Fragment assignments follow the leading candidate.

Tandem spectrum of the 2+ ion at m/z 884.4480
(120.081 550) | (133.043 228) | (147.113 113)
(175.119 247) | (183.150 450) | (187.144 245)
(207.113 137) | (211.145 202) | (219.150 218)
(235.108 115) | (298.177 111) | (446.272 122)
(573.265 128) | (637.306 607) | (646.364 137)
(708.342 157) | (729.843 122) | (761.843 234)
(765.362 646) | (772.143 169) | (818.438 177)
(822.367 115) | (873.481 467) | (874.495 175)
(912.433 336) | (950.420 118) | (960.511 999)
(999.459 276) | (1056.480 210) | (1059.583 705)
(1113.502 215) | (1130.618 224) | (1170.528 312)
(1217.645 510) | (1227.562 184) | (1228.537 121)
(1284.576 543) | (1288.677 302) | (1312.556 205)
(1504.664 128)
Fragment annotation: 175.119 is y1 +R, 873.481 is y9, 960.511 is y10 +S, 1059.583 is y11 +V, 1130.618 is y12 +A, 1217.645 is y13 +S, 1288.677 is y14 +A, 120.081 is imm. F
Proposed peptides:
1) GTSSFASAVSPSAAVTTAR (90%)
Calculated monoisotopic mass: 1766.8799 Da | Error: +0.9 ppm | Intensity explained: 36% | Bond coverage: 7 of 18 | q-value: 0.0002 | From protein: Uncharacterized protein (Tb07.27E10.520, Q57ZG4) | Residues whose order the peaks leave open: G1-F5, P11-A18

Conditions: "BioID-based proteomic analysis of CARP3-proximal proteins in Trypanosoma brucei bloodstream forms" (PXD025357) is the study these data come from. Organism: Trypanosoma brucei. Conditions of this sample: material: cells; time: bloodstream form. The enzyme used for digestion was trypsin. Acquisition was done on Q Exactive. Fragment m/z values are singly charged equivalents where a charge could be assigned, and as recorded otherwise.